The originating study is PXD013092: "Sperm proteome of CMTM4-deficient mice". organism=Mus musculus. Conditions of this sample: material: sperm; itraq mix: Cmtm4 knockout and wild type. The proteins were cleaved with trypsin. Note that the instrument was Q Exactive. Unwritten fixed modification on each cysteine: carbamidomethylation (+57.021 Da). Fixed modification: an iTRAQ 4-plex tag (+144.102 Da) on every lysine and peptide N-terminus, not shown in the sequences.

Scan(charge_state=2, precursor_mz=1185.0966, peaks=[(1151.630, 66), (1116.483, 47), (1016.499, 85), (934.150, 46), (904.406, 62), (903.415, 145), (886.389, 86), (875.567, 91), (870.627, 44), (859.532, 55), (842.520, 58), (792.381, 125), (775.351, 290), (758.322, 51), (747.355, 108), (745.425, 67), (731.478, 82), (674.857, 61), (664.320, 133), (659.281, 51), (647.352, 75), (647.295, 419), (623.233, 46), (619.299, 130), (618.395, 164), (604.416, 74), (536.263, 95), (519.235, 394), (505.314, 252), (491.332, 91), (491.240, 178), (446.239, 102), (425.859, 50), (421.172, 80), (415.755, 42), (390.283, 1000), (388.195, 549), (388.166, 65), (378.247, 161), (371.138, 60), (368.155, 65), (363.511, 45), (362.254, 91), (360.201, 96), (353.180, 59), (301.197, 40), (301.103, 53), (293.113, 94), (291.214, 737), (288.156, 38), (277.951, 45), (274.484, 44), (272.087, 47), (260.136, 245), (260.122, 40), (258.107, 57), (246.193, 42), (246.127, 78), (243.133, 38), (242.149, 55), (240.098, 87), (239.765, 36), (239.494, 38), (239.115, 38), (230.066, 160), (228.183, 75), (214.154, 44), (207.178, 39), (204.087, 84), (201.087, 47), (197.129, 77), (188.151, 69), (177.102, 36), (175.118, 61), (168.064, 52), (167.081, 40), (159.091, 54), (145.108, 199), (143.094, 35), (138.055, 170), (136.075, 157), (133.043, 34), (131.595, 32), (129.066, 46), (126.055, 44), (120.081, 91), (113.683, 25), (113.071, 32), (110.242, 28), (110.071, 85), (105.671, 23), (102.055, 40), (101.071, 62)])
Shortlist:
#1 DQMQQQLSDYEQLLDVK	0.99
PTMs: only the fixed ones
Elemental formula: C96[13C]6H165N25[15N]2O35S
Precursor error: -1.6 ppm
Protein's organism: Mus musculus
Neutral mass: 2368.179 Da
Order taken from the database: S8-D9, Y10-E11
Peak assignments: 101.071 [imm(Q)], 102.055 [imm(E)], 136.075 [imm(Y)], 145.108 [cleaved tag], 214.154 [QL-CO internal], 240.098 [EQ-H2O internal], 242.149 [QL internal], 258.107 [EQ internal], 260.136 [b1], 291.214 [y1], 293.113 [YE internal], 360.201 [a2], 388.166 [QMQ internal], 388.195 [b2], 390.283 [y2], 421.172 [YEQ internal], 491.240 [a3], 505.314 [y3], 519.235 [b3], 618.395 [y4], 619.299 [a4], 647.295 [b4], 731.478 [y5], 747.355 [a5], 758.322 [b5-NH3], 775.351 [b5], 842.520 [y6-NH3], 859.532 [y6], 886.389 [b6-NH3], 903.415 [b6], 1016.499 [b7], 1151.630 [y8]